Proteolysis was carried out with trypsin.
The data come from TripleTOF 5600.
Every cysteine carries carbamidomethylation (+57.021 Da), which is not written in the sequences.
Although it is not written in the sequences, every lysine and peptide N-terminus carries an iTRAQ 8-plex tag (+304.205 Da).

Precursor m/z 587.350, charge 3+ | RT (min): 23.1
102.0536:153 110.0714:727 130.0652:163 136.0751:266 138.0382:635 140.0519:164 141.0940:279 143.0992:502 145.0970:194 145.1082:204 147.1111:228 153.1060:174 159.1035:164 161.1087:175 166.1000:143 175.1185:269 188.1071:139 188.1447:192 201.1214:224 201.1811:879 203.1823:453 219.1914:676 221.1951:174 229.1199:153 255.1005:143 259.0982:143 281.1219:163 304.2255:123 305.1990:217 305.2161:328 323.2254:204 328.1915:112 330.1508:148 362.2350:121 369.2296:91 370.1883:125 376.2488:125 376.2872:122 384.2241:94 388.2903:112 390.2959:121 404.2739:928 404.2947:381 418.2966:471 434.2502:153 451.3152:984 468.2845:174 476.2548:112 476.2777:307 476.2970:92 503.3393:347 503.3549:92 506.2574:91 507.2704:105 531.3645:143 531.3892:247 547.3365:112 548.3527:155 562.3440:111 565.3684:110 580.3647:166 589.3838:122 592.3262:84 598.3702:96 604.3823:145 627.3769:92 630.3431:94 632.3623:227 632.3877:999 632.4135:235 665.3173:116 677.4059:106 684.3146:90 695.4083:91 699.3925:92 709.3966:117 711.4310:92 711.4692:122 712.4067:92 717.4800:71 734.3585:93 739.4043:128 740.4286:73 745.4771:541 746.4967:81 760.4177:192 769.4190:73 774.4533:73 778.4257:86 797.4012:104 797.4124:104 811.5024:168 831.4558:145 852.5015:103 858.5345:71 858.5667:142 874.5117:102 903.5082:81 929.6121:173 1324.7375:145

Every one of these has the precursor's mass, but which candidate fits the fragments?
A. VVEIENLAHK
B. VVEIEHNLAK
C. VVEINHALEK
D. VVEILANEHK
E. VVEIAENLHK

Answer: D
The number of matched b and y ions is 6 for A, 6 for B, 6 for C, 8 for D and 5 for E.

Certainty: 95%
Annotation:
| m/z | ion |
|---|---|
| 632.3877 | b3 |
| 451.3152 | y1 |
| 404.2739 | b1 |
| 110.0714 | immonium H |
| 745.4771 | b4 |
| 929.6121 | b6 |
| 102.0536 | immonium E |
| 831.4558 | y4 |
| 858.5667 | b5 |
| 376.2872 | a1 |
| 503.3549 | b2 |
| 717.4800 | a4 |